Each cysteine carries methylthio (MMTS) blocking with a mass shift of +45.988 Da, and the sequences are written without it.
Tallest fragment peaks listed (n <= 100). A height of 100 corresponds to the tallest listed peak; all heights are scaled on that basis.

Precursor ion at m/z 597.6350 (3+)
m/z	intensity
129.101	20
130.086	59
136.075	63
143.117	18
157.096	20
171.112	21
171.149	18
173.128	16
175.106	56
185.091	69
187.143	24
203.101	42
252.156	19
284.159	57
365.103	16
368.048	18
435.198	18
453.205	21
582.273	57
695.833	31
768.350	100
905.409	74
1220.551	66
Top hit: TTVVGLSDLHWFMER
Estimated confidence: 0.99
Other contenders: none
Monoisotopic mass: 1789.8821 Da | Matched intensity: 74% | Bond coverage: 7 of 14 | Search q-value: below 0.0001 | From protein: Protein MSN5 (MSN5, P52918) | Organism: Saccharomyces cerevisiae
Interpreted peaks:
435.198	y3
582.273	y4
768.350	y5
905.409	y6
453.205	y6++
1220.551	y9
695.833	y11++
203.101	b2
185.091	b2-H2O
284.159	b3-H2O
175.106	a2
129.101	VG-CO internal
143.117	GL-CO internal
157.096	VG internal
171.112	GL internal

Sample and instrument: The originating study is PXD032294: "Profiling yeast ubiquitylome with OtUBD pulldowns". The sample was obtained from Saccharomyces cerevisiae. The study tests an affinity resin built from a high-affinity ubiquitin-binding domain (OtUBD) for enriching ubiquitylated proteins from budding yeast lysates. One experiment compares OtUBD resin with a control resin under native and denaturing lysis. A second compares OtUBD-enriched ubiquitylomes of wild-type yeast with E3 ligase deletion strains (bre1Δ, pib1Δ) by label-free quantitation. Conditions of this sample: material: whole cell lysate, affinity pulldown eluate; medium: YPD; time: mid-exponential phase. The protein sample was treated with trypsin for digestion. Acquisition instrument: Q Exactive.